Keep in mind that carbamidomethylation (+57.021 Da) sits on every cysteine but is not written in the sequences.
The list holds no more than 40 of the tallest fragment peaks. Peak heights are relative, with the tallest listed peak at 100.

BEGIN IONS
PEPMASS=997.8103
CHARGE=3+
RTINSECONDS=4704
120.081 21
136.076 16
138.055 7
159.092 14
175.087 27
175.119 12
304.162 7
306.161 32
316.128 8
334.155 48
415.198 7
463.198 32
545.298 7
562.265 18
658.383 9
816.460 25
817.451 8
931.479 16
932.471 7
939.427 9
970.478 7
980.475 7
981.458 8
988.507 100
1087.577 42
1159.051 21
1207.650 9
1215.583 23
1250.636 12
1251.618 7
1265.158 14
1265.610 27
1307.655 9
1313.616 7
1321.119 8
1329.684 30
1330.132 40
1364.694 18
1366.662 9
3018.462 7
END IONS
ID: FWEVISDEHGIDQAGGYVGDSALQLER (99%)
Chemical formula: C132H195N35O45
Monoisotopic mass: 2990.4046 Da
Mass error: +1.5 ppm
Explained intensity: 70%
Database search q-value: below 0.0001
Organism: Mus musculus
Stretches of unproven order: F1-W2, S6-I11, D12-A14, S21-A22, Q24-L25
Peak identities:
m/z 120.081: F immonium
m/z 136.076: Y immonium
m/z 159.092: W immonium
m/z 175.119: y1
m/z 304.162: y2
m/z 306.161: a2
m/z 316.128: internal WE
m/z 334.155: b2
m/z 415.198: internal WEV
m/z 463.198: b3
m/z 545.298: y4
m/z 562.265: b4
m/z 658.383: y5
m/z 816.460: y7
m/z 931.479: y8
m/z 988.507: y9
m/z 1087.577: y10
m/z 1159.051: y22 2+
m/z 1215.583: y23 2+
m/z 1250.636: y11
m/z 1307.655: y12
m/z 1313.616: b11
m/z 1321.119: y25-NH3 2+
m/z 1364.694: y13

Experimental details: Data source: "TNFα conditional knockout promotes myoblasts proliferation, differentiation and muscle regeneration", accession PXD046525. The sample is from Mus musculus. The study asks how loss of TNFα in muscle affects myoblast differentiation and which proteins in the TNFα pathway change. Primary myoblasts from floxed control and TNFα conditional knockout mice were differentiated for 2 days, and their nuclear and cytoplasmic proteins were profiled separately. Recorded for this sample: material: primary myoblasts; genotype: floxed control (Tnf flox); time: 2 days differentiation; extract: cytoplasmic protein fraction. The protein sample was treated with trypsin for digestion. Acquisition details: instrument Orbitrap Exploris 480, fragmentation HCD.